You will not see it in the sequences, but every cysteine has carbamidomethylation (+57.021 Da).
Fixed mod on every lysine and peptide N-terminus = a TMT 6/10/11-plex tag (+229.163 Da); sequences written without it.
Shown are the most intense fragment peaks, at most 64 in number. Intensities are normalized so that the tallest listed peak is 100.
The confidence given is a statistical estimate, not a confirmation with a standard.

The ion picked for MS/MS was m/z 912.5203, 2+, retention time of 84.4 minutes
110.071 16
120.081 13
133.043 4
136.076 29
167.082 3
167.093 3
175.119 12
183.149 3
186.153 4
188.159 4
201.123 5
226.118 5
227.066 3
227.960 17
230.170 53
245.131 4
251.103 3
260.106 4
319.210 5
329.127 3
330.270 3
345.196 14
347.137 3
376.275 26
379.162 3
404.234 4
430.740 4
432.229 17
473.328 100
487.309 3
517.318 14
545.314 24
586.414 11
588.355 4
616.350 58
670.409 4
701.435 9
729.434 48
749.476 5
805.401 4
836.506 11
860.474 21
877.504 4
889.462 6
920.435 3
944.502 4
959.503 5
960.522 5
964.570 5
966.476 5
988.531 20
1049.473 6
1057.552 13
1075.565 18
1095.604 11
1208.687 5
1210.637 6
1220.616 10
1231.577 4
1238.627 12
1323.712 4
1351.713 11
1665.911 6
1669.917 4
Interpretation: DSLALMQSYLPK, very high, 99%
Mods: only the fixed ones
Formula: C77[13C]8H140N16[15N]2O23S
Calculated mass: 1823.0269 Da
Mass error: -0.4 ppm
Explained intensity: 78%
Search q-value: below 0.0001
Protein match: 26S proteasome non-ATPase regulatory subunit 1 (Rpn2, Q9V3P6)
Protein positions: 433-444
Observed mass: 1823.026 Da
Residues whose order the peaks leave open: none
Assignments:
110.071 16 unknown
120.081 13 unknown
133.043 4 unknown
136.076 29 immonium Y
167.082 3 unknown
167.093 3 unknown
175.119 12 unknown
183.149 3 unknown
186.153 4 unknown
188.159 4 unknown
201.123 5 int. SL
226.118 5 unknown
227.066 3 unknown
227.960 17 unknown
230.170 53 whole tag
245.131 4 int. LM
251.103 3 int. SY
260.106 4 int. MQ
319.210 5 unknown
329.127 3 int. MQS-H2O
330.270 3 unknown
345.196 14 b1
347.137 3 int. MQS
376.275 26 y1
379.162 3 int. QSY
404.234 4 a2
430.740 4 unknown
432.229 17 b2
473.328 100 y2
487.309 3 unknown
517.318 14 a3
545.314 24 b3
586.414 11 y3
588.355 4 a4
616.350 58 b4
670.409 4 unknown
701.435 9 a5
729.434 48 b5
749.476 5 y4
805.401 4 unknown
836.506 11 y5
860.474 21 b6
877.504 4 unknown
889.462 6 unknown
920.435 3 unknown
944.502 4 unknown
959.503 5 unknown
960.522 5 unknown
964.570 5 y6
966.476 5 unknown
988.531 20 b7
1049.473 6 unknown
1057.552 13 b8-H2O
1075.565 18 b8
1095.604 11 y7
1208.687 5 y8
1210.637 6 a9
1220.616 10 b9-H2O
1231.577 4 unknown
1238.627 12 b9
1323.712 4 a10
1351.713 11 b10
1665.911 6 unknown
1669.917 4 unknown

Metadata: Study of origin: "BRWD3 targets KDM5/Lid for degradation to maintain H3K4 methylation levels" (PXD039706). Species of origin: Drosophila melanogaster. Conditions of this sample: material: embryos; time: 18-24 h after egg laying; extract: anti-HA immunoprecipitation; mixed conditions: BRWD3-HA IP and Oregon-R control IP, 3 replicates each. Proteins were cut into peptides with trypsin. Peptides were fragmented with HCD and the spectra were recorded on Orbitrap Fusion.